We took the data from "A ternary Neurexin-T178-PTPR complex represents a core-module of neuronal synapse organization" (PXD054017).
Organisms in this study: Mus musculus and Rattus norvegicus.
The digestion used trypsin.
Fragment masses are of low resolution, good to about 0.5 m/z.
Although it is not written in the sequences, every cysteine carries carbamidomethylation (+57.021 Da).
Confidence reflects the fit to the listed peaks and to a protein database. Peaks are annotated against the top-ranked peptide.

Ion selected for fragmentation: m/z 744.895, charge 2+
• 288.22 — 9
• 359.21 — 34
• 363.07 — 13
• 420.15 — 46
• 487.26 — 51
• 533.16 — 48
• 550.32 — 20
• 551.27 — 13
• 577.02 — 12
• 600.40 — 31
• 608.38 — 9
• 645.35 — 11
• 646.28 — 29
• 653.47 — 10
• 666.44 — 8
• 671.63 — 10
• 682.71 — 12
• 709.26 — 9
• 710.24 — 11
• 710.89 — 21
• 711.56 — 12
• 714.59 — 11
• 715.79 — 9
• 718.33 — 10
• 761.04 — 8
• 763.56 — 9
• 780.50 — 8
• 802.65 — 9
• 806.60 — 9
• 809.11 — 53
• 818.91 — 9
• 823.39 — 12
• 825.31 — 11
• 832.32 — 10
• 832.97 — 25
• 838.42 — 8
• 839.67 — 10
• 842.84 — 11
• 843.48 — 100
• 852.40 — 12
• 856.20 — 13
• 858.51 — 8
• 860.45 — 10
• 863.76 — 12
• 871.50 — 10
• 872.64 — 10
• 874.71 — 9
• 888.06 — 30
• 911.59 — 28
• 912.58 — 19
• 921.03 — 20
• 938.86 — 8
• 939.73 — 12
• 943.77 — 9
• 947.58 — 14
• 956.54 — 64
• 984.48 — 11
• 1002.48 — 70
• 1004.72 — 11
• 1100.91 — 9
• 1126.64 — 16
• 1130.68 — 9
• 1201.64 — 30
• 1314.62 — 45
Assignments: 288.22 y2+, 359.21 y3+, 487.26 y4+, 600.40 y5+, 843.48 y7+, 956.54 y8+, 1126.64 y10+, 645.35 y11++, 363.07 b3+, 420.15 b4+, 533.16 b5+, 646.28 b6+, 1002.48 b9+, 1201.64 b11+, 1314.62 b12+, 984.48 b9-H2O+
Match: [Formyl]-GNYGLLDQIQALR
ID confidence: 0.90
Modified residues: formylation on the N-terminus
Calculated mass: 1487.7732 Da
Order not fixed by the main ion series: G1-N2, D7-Q8